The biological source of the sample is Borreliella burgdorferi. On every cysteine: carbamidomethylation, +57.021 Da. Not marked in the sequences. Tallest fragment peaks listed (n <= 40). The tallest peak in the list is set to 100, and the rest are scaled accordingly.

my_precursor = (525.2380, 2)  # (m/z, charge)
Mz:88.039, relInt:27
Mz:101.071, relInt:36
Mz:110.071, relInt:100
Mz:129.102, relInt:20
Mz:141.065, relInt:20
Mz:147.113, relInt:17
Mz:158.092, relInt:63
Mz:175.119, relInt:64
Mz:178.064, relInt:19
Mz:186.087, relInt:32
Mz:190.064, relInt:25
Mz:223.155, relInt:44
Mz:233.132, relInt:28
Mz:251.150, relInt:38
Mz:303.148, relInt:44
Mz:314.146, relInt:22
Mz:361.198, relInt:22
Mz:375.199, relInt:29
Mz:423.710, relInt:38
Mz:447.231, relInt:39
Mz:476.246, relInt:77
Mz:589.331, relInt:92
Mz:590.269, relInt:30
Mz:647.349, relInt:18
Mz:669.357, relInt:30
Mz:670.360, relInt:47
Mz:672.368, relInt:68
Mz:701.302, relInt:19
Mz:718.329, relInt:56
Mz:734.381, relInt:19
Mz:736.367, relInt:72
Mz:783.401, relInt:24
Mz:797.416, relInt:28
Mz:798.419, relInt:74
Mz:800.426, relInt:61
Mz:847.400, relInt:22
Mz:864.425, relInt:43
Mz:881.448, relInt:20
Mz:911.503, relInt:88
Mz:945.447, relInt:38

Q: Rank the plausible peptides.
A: PKSYLM[Oxidation]S[Phospho]K (confidence 90%) or PKSY[Phospho]LM[Oxidation]SK (confidence 5%)

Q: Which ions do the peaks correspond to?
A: y1-H2O at 129.102; y1 at 147.113; b4 at 476.246; b5 at 589.331; b6-CH4SO at 672.368; b6 at 736.367